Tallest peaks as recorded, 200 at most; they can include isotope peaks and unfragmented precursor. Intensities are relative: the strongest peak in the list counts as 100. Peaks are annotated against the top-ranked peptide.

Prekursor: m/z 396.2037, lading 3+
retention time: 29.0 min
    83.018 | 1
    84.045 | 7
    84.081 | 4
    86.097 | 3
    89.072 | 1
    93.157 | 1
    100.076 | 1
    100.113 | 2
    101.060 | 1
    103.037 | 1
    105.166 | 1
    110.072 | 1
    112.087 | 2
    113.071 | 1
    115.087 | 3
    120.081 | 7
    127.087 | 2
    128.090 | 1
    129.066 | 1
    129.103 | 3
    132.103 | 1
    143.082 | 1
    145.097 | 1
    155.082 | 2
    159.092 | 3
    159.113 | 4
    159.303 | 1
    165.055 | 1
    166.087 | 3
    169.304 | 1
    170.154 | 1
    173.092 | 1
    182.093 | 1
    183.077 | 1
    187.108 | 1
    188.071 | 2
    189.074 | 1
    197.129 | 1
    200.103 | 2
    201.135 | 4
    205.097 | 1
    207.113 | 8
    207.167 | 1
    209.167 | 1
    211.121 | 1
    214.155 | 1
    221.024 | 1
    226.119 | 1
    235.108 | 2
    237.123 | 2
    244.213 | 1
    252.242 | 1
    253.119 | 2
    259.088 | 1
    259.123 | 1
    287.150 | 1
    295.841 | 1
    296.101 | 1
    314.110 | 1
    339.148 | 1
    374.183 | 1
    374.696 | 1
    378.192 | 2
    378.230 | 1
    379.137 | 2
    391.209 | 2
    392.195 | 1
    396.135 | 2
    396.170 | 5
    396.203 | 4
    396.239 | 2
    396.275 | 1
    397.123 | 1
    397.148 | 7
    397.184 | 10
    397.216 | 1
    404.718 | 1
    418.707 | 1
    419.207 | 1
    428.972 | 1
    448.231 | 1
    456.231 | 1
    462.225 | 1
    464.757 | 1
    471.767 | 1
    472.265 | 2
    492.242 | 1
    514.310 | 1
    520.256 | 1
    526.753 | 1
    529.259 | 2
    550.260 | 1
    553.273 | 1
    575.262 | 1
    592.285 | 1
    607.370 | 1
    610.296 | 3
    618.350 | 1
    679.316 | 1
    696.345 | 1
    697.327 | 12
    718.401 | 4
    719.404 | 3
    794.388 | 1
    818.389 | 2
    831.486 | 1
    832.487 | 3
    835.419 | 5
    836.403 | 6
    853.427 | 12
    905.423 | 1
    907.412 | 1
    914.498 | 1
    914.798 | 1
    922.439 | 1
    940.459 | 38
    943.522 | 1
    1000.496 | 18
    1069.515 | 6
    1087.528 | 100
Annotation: 166.087 y1, 253.119 y2, 553.273 y5, 610.296 y6, 697.327 y7, 853.427 y8, 1000.496 y9, 1087.528 y10, 187.108 b2, 235.108 y2-18, 391.209 y3-18, 392.195 y3-17, 592.285 y6-18, 679.316 y7-18, 835.419 y8-18, 836.403 y8-17, 418.707 y8-17^2, 492.242 y9-17^2, 1069.515 y10-18, 472.265 b4-18, 159.113 a2, 396.203 p^3, 448.231 int. FRSG, 112.087 imm R-17, 120.081 imm F
Sequences that fit: {"VSFRSGGSRSF": "near certain, 99%"}
Chemical formula: C51H79N17O16 | Calculated mass: 1185.5891 Da | Share of listed intensity explained: 54% | From protein: Keratin, type II cytoskeletal 5 (KRT5, P13647) | Protein's organism: Homo sapiens

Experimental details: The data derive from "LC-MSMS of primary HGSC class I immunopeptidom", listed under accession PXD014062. The sample analysed here came from Homo sapiens. Tumor homogenized in CHAPS lysis buffer; MHC class I peptides immunoprecipitated with W6/32 antibody beads, dried; nano-LC C18 56-min gradient on Q Exactive HF, data-dependent top-20 MS/MS. Sample conditions: material: ovarian tumor tissue; clinical group: high-grade serous ovarian carcinoma; extract: MHC class I immunoprecipitated peptides (W6/32). Was there a digestion step? No, the peptides were measured without protease treatment. Acquisition instrument: Q Exactive HF.